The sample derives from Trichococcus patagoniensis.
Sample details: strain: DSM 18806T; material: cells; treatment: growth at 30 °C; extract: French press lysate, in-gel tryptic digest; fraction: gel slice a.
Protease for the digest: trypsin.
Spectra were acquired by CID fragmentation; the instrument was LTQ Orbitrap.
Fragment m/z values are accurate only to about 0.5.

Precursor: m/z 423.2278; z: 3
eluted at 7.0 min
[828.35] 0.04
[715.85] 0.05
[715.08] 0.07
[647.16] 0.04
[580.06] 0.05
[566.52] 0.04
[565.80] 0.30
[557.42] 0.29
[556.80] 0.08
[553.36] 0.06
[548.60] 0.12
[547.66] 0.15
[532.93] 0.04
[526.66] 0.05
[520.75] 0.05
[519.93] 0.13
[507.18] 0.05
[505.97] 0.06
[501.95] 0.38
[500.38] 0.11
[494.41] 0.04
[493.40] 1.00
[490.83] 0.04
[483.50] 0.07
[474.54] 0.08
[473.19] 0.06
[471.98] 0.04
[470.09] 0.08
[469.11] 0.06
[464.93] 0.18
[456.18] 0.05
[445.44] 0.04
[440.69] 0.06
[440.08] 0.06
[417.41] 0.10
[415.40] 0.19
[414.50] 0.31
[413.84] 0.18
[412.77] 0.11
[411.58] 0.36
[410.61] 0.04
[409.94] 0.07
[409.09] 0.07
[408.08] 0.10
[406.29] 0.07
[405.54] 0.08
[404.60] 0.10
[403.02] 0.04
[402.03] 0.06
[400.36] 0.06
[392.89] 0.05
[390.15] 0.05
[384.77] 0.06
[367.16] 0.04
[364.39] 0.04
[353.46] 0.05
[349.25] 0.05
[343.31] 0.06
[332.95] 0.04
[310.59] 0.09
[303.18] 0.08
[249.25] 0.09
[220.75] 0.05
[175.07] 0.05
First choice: HQYATNLHKR (almost certain, 99%)
Mods: none
Molecular formula: C55H86N20O15
Precursor error: +2.7 ppm
Bond coverage: 7 of 9
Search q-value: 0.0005
Protein: S1 motif domain-containing protein (C8U37_10567, A0A2T5IMY0)
Residues: 64-73
Fragment matches: 175.07 y1, 303.18 y2, 384.77 y6^2, 414.50 b7^2, 417.41 p-H2O^3, 500.38 b4, 501.95 y8^2, 547.66 b9^2, 553.36 y4, 556.80 y9-H2O^2, 565.80 y9^2, 828.35 b7